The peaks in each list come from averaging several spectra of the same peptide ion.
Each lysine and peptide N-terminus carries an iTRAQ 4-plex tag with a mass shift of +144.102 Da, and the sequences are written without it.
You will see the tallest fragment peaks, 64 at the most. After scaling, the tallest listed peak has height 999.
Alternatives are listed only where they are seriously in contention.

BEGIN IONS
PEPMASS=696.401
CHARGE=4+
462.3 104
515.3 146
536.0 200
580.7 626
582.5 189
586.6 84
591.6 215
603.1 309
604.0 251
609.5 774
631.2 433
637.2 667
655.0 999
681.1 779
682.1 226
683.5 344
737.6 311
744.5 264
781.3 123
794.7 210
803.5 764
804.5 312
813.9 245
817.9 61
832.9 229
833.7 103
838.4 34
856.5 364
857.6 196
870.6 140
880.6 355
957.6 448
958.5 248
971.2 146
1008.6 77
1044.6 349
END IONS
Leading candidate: GLFIIDKEGVIQHSTINNLGIGR, very high
Modifications: only the fixed ones
Molecular formula: C119[13C]6H208N34[15N]2O35
Calculated mass: 2781.5745 Da
Bond coverage: 10 of 22
Order not shown by the fragments: G1-F3, I4-D6, K7-E8, G9-I11, I16-N18, G20-R23
Peak assignments: y5+ (515.3) | y8+ (856.5) | y9+ (957.6) | y10+ (1044.6) | y11++ (591.6) | b3+ (462.3) | b6+ (803.5) | b8++ (603.1) | b11++ (737.6) | b13+++ (580.7) | b14+++ (609.5) | b19+++ (794.7) | y8-H2O+ (838.4) | y11-H2O++ (582.5) | b10++ or b16+++ (681.1) | b6+ 13C (804.5) | y8+ 13C (857.6) | y9+ 13C (958.5)

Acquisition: The biological material was derived from Arabidopsis thaliana. The fragments were produced by CID. Expect fragment mass errors of up to 0.5 m/z.